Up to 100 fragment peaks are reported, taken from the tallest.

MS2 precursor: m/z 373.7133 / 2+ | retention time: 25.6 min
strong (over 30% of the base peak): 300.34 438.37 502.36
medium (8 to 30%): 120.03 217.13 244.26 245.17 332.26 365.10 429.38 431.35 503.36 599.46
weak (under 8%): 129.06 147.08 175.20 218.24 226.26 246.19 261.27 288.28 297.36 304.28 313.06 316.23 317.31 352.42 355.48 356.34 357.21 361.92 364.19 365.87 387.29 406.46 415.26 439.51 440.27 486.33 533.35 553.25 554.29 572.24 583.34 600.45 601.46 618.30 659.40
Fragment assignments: 332.26 y3, 431.35 y4, 502.36 y5, 599.46 y6, 300.34 y6^2, 245.17 b2, 316.23 b3, 415.26 b4, 486.33 b5, 244.26 y2-NH3, 217.13 a2, 288.28 a3, 387.29 a4, 365.10 prec-H2O^2, 503.36 y5 iso1
Call: FPAVANK 0.99
Calculated monoisotopic mass: 745.4123 Da | Mass error: -0.3 ppm | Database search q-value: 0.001 | Precursor neutral mass: 745.412 Da

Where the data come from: Recorded for this sample: organism: Lentimonas sp; material: cells; extract: soluble proteins, in-gel tryptic digest. Enzyme used for proteolysis: trypsin. Instrument: LTQ Orbitrap, CID. Fragments were measured at unit resolution, so match them within 0.5 m/z.